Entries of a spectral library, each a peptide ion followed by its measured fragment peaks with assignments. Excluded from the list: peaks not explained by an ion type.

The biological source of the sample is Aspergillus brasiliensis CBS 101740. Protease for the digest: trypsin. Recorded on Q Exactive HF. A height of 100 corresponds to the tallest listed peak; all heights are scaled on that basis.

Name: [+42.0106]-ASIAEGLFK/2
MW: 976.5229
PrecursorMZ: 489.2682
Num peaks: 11
84.081 12 immonium K-17
86.097 100 immonium L/I
120.081 26 immonium F
201.086 11 b2
258.109 15 internal AEG
294.181 29 y2
314.172 16 b3
385.210 10 b4
407.258 10 y3
464.285 19 y4
664.367 76 y6
Confidence: very high, 99%